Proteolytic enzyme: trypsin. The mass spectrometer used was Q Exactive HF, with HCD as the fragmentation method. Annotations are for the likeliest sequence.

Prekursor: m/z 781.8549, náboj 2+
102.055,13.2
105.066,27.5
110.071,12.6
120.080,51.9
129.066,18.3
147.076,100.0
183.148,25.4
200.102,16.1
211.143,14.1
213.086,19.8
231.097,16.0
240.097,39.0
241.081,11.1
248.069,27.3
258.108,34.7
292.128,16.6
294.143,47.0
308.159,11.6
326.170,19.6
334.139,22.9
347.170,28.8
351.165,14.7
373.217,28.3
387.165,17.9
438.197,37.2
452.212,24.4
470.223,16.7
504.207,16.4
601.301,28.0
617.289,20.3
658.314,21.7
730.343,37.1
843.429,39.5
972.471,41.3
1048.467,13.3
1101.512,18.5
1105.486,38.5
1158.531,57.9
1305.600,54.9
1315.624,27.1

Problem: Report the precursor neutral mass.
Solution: 1561.695 Da, from (m/z − 1.00728) × 2.

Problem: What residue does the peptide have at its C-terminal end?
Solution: Arginine, symbol R.

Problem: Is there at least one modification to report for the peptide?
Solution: No, there is none to report.

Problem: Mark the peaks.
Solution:
mz,ion
373.217,y3
601.301,y5
730.343,y6
843.429,y7
972.471,y8
1101.512,y9
1158.531,y10
1305.600,y11
258.108,b2
240.097,b2-H2O
241.081,b2-NH3
387.165,b3-H2O
102.055,a1
334.139,int. FGE
120.080,F immonium

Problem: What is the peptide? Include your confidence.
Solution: EQFGEELENNPTR
Reliability: secure

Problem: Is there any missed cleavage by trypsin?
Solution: Missed cleavages: none.